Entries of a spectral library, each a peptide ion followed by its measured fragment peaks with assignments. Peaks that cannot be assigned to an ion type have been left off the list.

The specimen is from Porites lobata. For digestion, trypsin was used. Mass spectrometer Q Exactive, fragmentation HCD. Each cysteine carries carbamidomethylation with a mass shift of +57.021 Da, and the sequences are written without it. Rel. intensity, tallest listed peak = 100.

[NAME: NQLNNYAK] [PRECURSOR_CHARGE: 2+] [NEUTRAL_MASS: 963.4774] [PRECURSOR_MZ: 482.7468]
Ion m/z,I %,annotation
84.045,13,Q-NH3 immonium
84.081,20,K-NH3 immonium
86.097,100,L/I immonium
87.056,21,a1
101.071,6,Q immonium
129.102,34,y1-H2O
130.086,20,y1-NH3
136.076,17,Y immonium
147.113,44,y1
200.139,16,y2-H2O
201.123,28,y2-NH3
218.150,9,y2
226.082,14,b2-NH3
243.109,14,b2
609.299,13,y5
722.383,14,y6
Confidence in the match: very likely

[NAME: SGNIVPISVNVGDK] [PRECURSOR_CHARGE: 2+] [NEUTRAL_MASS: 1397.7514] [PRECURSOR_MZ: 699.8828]
Ion m/z,I %,annotation
129.102,6,y1-H2O
145.061,7,b2
147.113,7,y1
187.108,6,internal SV
200.139,7,internal NI-CO
214.118,5,internal VN
228.134,5,internal NI
231.109,4,a3
259.104,51,b3
280.166,4,internal PIS-H2O
298.175,3,internal PIS
319.161,3,y3
344.193,25,a4
354.177,2,b4-H2O
355.161,5,b4-NH3
372.187,34,b4
418.229,5,y4
443.260,10,a5
454.229,15,b5-NH3
471.256,12,b5
511.287,3,internal PISVN
532.272,10,y5
610.357,9,internal PISVNV
631.340,3,y6
718.374,9,y7
928.509,100,y9
1027.577,16,y10
Confidence in the match: near certain

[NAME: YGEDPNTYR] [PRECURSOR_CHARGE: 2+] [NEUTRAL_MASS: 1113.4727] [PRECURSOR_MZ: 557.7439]
Ion m/z,I %,annotation
84.045,2,E-H2O immonium
102.055,7,E immonium
136.076,100,Y immonium
159.076,1,internal GE-CO
175.119,6,y1
187.071,5,internal GE
193.097,12,a2
212.103,2,internal PN
221.092,33,b2
227.066,2,internal ED-H2O
245.076,4,internal ED
284.087,1,internal GED-H2O
302.098,7,internal GED
313.150,1,internal PNT
316.661,1,y5-H2O++
317.153,2,y5-NH3++
322.140,2,a3
325.666,11,y5++
338.182,4,y2
350.134,7,b3
383.180,2,y6++
439.229,3,y3
465.161,9,b4
548.738,1,prec-H2O++
549.233,1,prec-NH3++
553.272,4,y4
632.314,1,y5-H2O
633.297,2,y5-NH3
650.325,68,y5
765.352,13,y6
894.395,7,y7
951.415,18,y8
Confidence in the match: near certain